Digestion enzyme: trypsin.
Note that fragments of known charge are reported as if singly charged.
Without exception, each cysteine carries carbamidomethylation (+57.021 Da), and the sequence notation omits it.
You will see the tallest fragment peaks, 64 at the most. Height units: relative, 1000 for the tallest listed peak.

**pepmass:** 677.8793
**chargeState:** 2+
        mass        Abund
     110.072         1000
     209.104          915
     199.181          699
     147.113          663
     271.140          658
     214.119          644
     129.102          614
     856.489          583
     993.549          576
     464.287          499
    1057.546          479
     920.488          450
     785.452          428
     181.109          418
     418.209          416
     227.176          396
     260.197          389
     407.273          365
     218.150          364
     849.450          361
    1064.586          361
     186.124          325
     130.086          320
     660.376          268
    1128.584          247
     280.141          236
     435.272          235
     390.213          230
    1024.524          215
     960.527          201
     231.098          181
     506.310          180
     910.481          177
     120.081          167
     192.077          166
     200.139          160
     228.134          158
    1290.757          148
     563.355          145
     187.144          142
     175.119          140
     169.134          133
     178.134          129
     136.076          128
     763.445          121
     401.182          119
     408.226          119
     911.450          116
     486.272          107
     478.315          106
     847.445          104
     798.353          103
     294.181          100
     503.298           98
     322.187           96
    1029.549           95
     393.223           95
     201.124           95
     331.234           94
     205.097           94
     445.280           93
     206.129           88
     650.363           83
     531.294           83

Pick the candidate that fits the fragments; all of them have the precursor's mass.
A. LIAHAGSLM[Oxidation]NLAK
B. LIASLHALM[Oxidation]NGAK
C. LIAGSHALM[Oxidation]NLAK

A, i.e. LIAHAGSLM[Oxidation]NLAK. Ion matches (b and y): 15 for A, 5 for B and 11 for C.

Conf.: 99%
Fragment assignments: 110.07: imm(H), 129.10: y1-H2O, 130.09: y1-NH3, 147.11: y1, 199.18: a2, 200.14: y2-H2O, 201.12: y2-NH3, 218.15: y2, 227.18: b2, 280.14: internal AHA, 322.19: internal IAH, 331.23: y3, 393.22: internal IAHA, 435.27: b4, 445.28: y4, 478.32: a5, 506.31: b5, 650.36: b7, 763.45: b8, 785.45: y8-CH4SO, 849.45: y8, 856.49: y9-CH4SO, 910.48: b9, 920.49: y9, 960.53: b10-CH4SO, 993.55: y10-CH4SO, 1024.52: b10, 1057.55: y10, 1064.59: y11-CH4SO, 1128.58: y11